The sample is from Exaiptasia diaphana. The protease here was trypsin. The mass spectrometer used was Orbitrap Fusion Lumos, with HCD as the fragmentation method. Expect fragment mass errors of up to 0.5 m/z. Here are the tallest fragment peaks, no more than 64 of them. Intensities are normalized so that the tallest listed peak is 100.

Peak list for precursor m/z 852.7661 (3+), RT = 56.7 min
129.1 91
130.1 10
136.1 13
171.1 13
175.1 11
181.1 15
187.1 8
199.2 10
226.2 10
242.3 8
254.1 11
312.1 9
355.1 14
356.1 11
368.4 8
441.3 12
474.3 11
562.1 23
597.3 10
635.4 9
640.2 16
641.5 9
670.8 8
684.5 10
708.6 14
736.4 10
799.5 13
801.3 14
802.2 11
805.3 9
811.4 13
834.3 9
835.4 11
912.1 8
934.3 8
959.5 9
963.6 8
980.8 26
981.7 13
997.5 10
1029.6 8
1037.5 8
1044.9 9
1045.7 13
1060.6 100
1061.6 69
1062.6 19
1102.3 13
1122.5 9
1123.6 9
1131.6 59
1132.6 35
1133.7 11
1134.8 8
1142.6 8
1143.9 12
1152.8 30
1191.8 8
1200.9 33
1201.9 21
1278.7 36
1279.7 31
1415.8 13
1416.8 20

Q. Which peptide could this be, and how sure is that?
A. {"[+57.0215]-VPTLEGSDVSVHFAPGAVYVNNAR": 0.85}

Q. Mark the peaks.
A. 1060.6 = y10 | 129.1 = a1 | 1061.6 = y10 13C | 1131.6 = y11 | 1278.7 = y12 or b12 | 1132.6 = y11 13C | 1200.9 = y23++ | 980.8 = y19++ | 640.2 = y12++ or b12++ | 708.6 = y13++ | 355.1 = b3 | 1415.8 = y13 | 136.1 = immonium Y | 254.1 = b2 | 835.4 = y7 | 175.1 = y1 | 474.3 = y4 | 226.2 = a2 | 597.3 = b5 | 736.4 = y6 | 1044.9 = y20++ | 1123.6 = b11-H2O | 963.6 = y9